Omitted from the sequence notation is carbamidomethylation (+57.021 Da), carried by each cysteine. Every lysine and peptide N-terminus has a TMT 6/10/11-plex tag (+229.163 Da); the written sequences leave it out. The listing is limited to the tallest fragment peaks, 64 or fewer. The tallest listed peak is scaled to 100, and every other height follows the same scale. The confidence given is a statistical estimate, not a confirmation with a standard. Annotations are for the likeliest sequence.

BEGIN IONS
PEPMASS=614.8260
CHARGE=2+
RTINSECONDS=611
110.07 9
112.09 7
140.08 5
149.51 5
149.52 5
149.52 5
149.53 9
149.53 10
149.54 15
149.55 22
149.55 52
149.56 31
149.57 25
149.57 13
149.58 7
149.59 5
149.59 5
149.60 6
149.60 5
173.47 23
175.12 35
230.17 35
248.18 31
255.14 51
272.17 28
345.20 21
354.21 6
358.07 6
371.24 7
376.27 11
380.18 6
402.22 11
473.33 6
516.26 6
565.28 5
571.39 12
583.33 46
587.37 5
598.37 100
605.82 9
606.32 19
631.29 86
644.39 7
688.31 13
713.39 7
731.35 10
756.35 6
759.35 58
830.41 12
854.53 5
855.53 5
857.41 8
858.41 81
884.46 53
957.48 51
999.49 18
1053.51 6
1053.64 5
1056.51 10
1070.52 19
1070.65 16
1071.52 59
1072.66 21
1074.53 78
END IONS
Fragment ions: 112.09: imm. R-NH3 | 175.12: y(1) | 230.17: intact tag | 255.14: y(2)-NH3 | 272.17: y(2) | 345.20: b(1) | 354.21: y(3)-NH3 | 371.24: y(3) | 402.22: b(2) | 516.26: b(3) | 598.37: y(6) | 605.82: parent-H2O^2+ | 606.32: parent-NH3^2+ | 631.29: b(4) | 688.31: b(5) | 713.39: y(7) | 731.35: a(6) | 759.35: b(6) | 830.41: a(7) | 858.41: b(7) | 884.46: y(9) | 957.48: b(8)
Assignment: DGNDGAVVPR
Est. probability: 99%
Formula: C48[13C]4H86N15[15N]O18; Calculated mass: 1227.6411 Da; Explained intensity: 52%; Organism: Chaetomium thermophilum; Order taken from the database: none

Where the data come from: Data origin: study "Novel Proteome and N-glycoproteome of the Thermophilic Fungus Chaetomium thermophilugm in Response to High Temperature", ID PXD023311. Sample source (organism): Thermochaetoides thermophila. Conditions of this sample: strain: CGMCC 3.17990; material: mycelium; medium: CCM medium; time: 3 days growth; temperature: 30, 50 and 55 °C mixed in one TMT set; fraction: 1. The sample was digested using trypsin. Fragment spectra were generated by HCD and measured on Q Exactive Plus.